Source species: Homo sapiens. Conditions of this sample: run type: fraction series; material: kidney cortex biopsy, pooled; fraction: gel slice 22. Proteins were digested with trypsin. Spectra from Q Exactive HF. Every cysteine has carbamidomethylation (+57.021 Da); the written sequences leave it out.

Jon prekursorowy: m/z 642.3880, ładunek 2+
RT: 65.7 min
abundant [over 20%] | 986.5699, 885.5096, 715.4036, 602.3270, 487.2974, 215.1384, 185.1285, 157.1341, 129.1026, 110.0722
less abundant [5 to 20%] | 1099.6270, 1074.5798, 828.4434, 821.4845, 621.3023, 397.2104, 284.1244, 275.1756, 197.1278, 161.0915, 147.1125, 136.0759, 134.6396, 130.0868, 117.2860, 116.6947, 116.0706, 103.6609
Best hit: ALLTGLLDLQAR, probability 99%
Modifications: none | Theoretical neutral mass: 1282.7609 Da | Precursor error: +0.4 ppm | Matched intensity: 64% | Cleavages seen: 6 of 11 | Protein match: 4-aminobutyrate aminotransferase, mitochondrial (ABAT, P80404) | Neutral mass: 1282.761 Da
Fragment ions:
- y8+, 885.5096
- y6+, 715.4036
- y9+, 986.5699
- a2+, 157.1341
- b2+, 185.1285
- y4+, 487.2974
- y5+, 602.3270
- int(LT), 215.1384
- y10+, 1099.6270
- int(LT-H2O), 197.1278